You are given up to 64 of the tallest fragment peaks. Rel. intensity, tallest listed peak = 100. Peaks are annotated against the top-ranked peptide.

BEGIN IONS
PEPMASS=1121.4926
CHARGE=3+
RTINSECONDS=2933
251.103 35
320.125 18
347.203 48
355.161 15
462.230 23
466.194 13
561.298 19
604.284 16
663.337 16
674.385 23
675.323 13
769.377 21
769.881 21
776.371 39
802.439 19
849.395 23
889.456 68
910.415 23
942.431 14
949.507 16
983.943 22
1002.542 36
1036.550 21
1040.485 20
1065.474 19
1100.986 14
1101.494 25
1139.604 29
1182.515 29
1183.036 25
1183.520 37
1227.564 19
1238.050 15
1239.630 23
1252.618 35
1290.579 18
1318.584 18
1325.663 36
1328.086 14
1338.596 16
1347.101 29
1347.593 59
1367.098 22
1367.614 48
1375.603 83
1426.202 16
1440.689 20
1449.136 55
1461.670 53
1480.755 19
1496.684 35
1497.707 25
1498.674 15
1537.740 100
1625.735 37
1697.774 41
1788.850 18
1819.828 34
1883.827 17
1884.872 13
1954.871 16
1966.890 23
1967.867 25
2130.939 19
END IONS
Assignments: 347.20 y3 +TAR, 462.23 y4 +D, 561.30 y5 +V, 674.39 y6 +L, 802.44 y7 +Q, 949.51 y8 +F, 1036.55 y9 +S, 1252.62 y11 +ES, 1496.68 y13 +ED, 1625.74 y14 +E, 1819.83 y15 +H(cam), 910.42 y15^2, 1966.89 y16 +F, 983.94 y16^2, 1065.47 y17^2 +Y, 1100.99 y18^2 +A, 1182.52 y19^2 +Y, 1318.58 y22^2 +GSQ, 1347.10 y23^2 +G, 1375.60 y24^2 +G, 1449.14 y25^2 +F, 251.10 b2 +YS, 466.19 b4 +SQ, 675.32 y12-H2O^2, 1238.05 y20-NH3^2, 1338.60 y23-NH3^2, 1367.10 y24-NH3^2, 320.13 b3-H2O, 1101.49 y18^2+i, 1347.59 y23^2+i
Top candidate: YSSQFGGGSQYAYFH(cam)EEDESSFQLVDTAR [0.90]
Modifications: carbamidomethylation on H15 | Calculated monoisotopic mass: 3361.4436 Da | Mass error: +3.7 ppm | Bonds covered: 20 of 28 | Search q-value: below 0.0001 | Order not shown by the fragments: Y1-S2, S3-Q4, G8-Q10, E17-D18, E19-S20, T27-R29

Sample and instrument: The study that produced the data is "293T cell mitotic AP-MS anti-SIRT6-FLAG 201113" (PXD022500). Organism(s): Homo sapiens. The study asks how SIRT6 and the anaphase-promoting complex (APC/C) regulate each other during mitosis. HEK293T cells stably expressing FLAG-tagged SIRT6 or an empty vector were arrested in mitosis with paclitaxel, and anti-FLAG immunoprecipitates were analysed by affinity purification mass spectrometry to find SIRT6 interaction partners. The sample: strain: HEK293T; material: cells; treatment: paclitaxel (mitotic arrest); time: mitosis; medium: DMEM with 10% fetal bovine serum; extract: anti-FLAG immunoprecipitation, in-gel digest. Protein digestion was performed with trypsin. Precursors were fragmented using HCD; instrument: Q Exactive HF.